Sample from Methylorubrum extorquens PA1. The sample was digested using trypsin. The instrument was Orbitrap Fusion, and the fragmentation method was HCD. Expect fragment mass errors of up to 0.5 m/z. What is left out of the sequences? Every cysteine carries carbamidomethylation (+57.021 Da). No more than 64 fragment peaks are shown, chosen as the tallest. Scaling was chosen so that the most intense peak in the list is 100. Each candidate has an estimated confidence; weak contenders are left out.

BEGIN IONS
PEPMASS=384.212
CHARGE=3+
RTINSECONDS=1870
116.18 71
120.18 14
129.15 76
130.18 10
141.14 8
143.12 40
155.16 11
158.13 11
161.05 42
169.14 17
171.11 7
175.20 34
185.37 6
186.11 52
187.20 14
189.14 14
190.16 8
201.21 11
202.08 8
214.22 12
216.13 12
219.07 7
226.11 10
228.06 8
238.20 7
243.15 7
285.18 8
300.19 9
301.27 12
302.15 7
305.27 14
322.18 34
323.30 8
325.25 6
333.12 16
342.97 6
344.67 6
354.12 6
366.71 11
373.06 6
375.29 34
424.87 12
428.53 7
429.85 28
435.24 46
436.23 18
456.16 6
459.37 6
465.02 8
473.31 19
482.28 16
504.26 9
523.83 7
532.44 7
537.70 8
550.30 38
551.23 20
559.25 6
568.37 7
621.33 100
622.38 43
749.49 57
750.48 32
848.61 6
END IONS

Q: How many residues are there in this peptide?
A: 10 residues.

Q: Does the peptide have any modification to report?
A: No reportable modification.

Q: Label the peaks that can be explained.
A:
175.20 y1 +R
322.18 y2 +F
435.24 y3 +L
550.30 y4 +D
621.33 y5 +A
749.49 y6 +K
375.29 y6 2+
848.61 y7 +V
424.87 y7 2+
532.44 y9 2+ +TN
189.14 b2 +ST
301.27 b6 2+
158.13 y1-NH3
171.11 b2-H2O
285.18 b3-H2O
161.05 a2
366.71 y6-NH3 2+ or y6-H2O 2+
120.18 immonium F
436.23 y3 isotope
622.38 y5 isotope
750.48 y6 isotope

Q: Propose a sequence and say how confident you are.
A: STNVKADLFR 0.99

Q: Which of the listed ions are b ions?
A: b2 and b6.

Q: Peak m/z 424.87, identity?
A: Ion: y7 2+. m/z: 424.87. Corresponds to the last 7 residues (VKADLFR), charge 2+.